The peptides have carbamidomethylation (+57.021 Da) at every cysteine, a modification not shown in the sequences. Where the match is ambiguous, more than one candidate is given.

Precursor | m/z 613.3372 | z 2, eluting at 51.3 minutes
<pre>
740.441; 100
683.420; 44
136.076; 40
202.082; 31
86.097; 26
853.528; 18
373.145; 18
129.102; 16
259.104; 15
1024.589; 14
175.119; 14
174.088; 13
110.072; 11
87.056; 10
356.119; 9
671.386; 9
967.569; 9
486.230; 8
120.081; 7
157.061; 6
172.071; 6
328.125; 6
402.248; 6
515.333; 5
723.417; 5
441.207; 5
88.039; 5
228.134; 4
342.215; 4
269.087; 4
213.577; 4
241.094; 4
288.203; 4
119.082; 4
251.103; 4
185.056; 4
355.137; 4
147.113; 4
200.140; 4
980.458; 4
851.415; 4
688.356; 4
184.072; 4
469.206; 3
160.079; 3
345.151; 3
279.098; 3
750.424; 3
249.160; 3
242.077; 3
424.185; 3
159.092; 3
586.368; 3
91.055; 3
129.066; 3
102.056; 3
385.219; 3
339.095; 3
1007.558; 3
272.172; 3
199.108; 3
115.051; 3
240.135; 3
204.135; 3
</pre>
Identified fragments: 175.119 -> y1 +R | 288.203 -> y2 +L | 402.248 -> y3 +N | 515.333 -> y4 +L | 586.368 -> y5 +A | 683.420 -> y6 +P | 342.215 -> y6 2+ | 740.441 -> y7 +G | 853.528 -> y8 +I | 967.569 -> y9 +N | 1024.589 -> y10 +G | 202.082 -> b2 +NS | 259.104 -> b3 +G | 373.145 -> b4 +N | 486.230 -> b5 +I | 385.219 -> y3-NH3 | 723.417 -> y7-NH3 | 1007.558 -> y10-NH3 | 184.072 -> b2-H2O | 185.056 -> b2-NH3 | 241.094 -> b3-H2O | 242.077 -> b3-NH3 | 355.137 -> b4-H2O | 356.119 -> b4-NH3 | 469.206 -> b5-NH3 | 87.056 -> a1 | 174.088 -> a2 | 345.151 -> a4 | 172.071 -> internal-GN | 200.140 -> internal-NI-CO | 228.134 -> internal-NI | 86.097 -> L/I immonium
Hits:
1. NSGNIGPALNLR 99%
Modified residues: none
Molecular formula: C51H88N18O17
Calculated monoisotopic mass: 1224.6575 Da
Precursor mass error: +1.9 ppm
Matched intensity: 69%
Cleavages seen: 10 of 11
Taxon: Dreissena polymorpha
Measured neutral mass: 1224.660 Da
Order taken from the database: N1-S2

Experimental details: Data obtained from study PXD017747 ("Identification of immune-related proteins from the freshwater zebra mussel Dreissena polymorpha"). The biological material was derived from Dreissena polymorpha. Protease: trypsin. The mass spectrometer used for acquisition was Q Exactive HF.